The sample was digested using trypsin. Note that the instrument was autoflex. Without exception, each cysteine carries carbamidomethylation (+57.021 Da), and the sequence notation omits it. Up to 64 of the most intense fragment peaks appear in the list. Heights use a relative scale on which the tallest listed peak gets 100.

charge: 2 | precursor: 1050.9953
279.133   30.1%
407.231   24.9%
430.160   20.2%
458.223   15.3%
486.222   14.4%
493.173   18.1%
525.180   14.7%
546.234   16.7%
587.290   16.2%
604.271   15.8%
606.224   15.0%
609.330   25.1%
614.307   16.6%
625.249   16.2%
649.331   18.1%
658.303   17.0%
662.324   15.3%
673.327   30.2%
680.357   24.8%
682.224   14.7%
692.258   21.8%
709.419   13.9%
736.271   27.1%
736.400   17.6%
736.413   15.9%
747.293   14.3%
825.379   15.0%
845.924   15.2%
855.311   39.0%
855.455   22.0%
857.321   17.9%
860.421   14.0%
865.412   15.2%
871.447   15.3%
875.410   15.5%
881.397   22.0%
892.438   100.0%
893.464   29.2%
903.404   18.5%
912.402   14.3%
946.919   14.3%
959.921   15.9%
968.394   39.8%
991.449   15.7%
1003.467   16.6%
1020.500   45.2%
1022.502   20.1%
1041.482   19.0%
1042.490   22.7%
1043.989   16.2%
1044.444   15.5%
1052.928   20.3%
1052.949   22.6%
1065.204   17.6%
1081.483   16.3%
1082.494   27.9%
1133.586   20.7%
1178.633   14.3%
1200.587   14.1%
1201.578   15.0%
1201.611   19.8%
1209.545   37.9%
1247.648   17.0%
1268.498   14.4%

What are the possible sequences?
- GGETSEMYLIQPDSSVKPY (firm, 99%)

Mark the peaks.
279.133 [y2]; 407.231 [y3]; 680.357 [y6]; 892.438 [y8]; 1020.500 [y9]; 1133.586 [y10]; 1022.502 [y18++]; 692.258 [b7]; 855.311 [b8]; 968.394 [b9]; 1081.483 [b10]; 1209.545 [b11]; 875.410 [y8-NH3]; 1003.467 [y9-NH3]; 903.404 [b17-NH3++]; 1042.490 [p-NH3++]; 486.222 [internal-PDSSV]

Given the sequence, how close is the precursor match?
With a calculated m/z of 1050.9933, the error comes to +1.9 ppm.

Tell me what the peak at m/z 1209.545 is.
Peak at m/z 1209.545, assigned b11: the first 11 residues (GGETSEMYLIQ), charge 1+.